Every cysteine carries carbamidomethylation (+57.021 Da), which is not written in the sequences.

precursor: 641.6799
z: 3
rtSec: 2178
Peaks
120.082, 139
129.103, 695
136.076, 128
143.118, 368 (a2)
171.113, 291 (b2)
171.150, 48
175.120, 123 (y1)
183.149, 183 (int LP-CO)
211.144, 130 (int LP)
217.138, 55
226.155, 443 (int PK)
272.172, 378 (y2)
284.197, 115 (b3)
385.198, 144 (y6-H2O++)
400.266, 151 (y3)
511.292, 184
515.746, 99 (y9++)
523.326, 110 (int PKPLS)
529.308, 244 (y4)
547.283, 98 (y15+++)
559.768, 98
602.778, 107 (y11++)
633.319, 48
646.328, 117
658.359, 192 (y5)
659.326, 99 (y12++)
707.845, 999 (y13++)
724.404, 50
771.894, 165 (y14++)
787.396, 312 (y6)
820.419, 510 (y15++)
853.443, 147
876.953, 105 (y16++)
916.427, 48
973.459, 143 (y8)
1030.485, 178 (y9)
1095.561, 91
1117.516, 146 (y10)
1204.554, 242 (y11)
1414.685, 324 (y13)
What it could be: {"GLLPKPLSSGGEEEEKPR": "very strong"}
Chemical formula: C83H139N23O29
Intensity explained: 78%
Protein: Cell cycle and apoptosis regulator protein 2 (CCAR2, Q8N163)
Measured neutral mass: 1922.018 Da

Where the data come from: Derived from Homo sapiens. The technique used to fragment the peptides was HCD.